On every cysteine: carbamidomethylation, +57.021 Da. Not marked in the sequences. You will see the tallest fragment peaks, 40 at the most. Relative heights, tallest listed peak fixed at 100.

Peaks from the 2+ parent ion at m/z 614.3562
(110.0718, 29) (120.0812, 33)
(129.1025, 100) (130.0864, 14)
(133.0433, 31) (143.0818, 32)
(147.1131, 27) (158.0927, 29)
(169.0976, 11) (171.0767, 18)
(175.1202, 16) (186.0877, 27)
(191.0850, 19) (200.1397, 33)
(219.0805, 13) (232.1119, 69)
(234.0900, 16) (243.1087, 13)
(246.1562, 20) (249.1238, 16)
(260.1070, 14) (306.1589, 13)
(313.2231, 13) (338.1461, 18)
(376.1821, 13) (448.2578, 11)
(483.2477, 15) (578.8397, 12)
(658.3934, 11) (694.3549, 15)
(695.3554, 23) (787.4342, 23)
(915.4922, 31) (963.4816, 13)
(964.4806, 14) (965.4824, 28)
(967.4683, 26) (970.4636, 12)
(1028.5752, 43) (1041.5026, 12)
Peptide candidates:
  AKLQEEIQLR (99%)
Mods: none
Share of listed intensity explained: 23%
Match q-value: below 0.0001
Protein match: Desmin (Des, P31001)
Species: Mus musculus
Fragment matches:
y1 175.12
y5 658.39
y6 787.43
y7 915.49
y8 1028.58
y9++ 578.84
b2 200.14
b3 313.22
y1-NH3 158.09

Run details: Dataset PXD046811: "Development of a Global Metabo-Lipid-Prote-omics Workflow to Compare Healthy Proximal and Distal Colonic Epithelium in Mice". The sample under study is from Mus musculus. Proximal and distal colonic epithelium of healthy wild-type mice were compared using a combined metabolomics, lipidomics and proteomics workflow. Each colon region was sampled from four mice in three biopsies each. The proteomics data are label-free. Proteolytic enzyme: trypsin. Setup: Q Exactive HF-X, HCD.